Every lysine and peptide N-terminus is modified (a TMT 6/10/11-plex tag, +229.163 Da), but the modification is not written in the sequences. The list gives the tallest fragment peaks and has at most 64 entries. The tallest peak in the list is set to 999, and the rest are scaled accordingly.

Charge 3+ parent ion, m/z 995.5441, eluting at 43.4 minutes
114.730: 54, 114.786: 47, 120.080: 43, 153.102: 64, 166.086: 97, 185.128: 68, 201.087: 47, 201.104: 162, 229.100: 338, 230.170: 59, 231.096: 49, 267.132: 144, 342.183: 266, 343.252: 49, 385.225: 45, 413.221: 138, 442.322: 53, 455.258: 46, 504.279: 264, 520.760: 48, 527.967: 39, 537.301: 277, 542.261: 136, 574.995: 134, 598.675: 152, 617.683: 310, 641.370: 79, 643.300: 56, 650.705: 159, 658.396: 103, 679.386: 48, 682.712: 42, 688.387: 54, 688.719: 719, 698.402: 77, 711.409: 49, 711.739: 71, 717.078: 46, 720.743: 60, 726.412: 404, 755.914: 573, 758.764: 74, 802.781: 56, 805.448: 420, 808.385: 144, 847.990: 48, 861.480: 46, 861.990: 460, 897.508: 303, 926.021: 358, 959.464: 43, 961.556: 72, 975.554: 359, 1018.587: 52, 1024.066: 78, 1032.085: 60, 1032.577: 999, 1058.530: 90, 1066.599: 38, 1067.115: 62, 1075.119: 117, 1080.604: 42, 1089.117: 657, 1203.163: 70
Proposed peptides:
- LVTDKENHDVIAGVNIPMLAETF, high, 90%
Calculated mass: 2983.6094 Da | Intensity explained: 61% | Precursor neutral mass: 2983.610 Da | Specificity: one end was not made by the enzyme | Residues whose order the peaks leave open: T3-D4, K5-H8, P17-M18, L19-E21
Marked peaks:
120.080,immonium F
166.086,y1
185.128,int. IA
201.087,int. AE
201.104,int. PM-CO
229.100,int. PM
230.170,whole tag
231.096,int. ET
267.132,y2
342.183,int. IPM
343.252,b1
413.221,int. PMLA
442.322,b2
542.261,int. PMLAE
658.396,b4
698.402,b8++
755.914,b9++
805.448,b10++
808.385,y7
861.990,b11++
897.508,b12++
926.021,b13++
975.554,b14++
1024.066,b15-NH3++
1032.577,b15++
1080.604,b16-NH3++
1089.117,b16++
1203.163,b18++

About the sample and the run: Digestion protease: trypsin. These are HCD spectra.